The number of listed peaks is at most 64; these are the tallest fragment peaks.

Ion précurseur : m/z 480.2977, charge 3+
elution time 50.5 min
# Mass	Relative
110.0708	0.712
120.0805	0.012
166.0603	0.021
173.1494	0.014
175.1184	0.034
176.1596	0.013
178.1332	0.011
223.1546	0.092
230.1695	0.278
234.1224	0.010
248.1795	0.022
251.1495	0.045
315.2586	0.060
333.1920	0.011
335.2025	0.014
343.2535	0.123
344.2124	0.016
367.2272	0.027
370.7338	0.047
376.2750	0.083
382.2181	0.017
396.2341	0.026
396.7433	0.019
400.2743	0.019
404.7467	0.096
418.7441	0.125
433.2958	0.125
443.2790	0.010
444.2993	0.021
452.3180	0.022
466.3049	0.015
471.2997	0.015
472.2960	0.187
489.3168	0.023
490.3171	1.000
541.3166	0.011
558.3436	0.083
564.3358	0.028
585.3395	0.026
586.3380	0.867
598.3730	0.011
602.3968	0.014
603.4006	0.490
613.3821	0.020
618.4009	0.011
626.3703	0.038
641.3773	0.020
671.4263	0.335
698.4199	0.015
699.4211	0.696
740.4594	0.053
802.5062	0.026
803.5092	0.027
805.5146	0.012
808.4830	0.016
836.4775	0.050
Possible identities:
- [+229.1629]-IENIHIGGK[+229.1629]	99%
Mods: a TMT 6/10/11-plex tag on the N-terminus and a TMT 6/10/11-plex tag on K9; Share of listed intensity explained: 88%; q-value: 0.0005; From protein: AP-3 complex subunit beta-1 (Ap3b1, Q9Z1T1); Position in protein: 925-933; Organism: Mus musculus
Fragment annotation:
| m/z | ion |
|---|---|
| 110.07 | imm H |
| 223.15 | internal-IH-28 |
| 230.17 | whole tag |
| 251.15 | internal-IH |
| 315.26 | a1 |
| 343.25 | b1 |
| 370.73 | y5^2 |
| 376.28 | y1 |
| 418.74 | b5^2 |
| 433.30 | y2 |
| 444.30 | a2 |
| 472.30 | b2 |
| 490.32 | y3 |
| 558.34 | a3 |
| 586.34 | b3 |
| 603.40 | y4 |
| 671.43 | a4 |
| 699.42 | b4 |
| 740.46 | y5 |
| 808.48 | a5 |
| 836.48 | b5 |

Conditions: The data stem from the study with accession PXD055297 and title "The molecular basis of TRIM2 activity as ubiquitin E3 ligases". The study covers Homo sapiens and Mus musculus. Sample conditions: method: TMT isobaric labelling, high pH reversed-phase fractionation, nanoLC-MS/MS DDA; fraction: fraction 3. Digestion was done with trypsin. Fragmentation was done with HCD.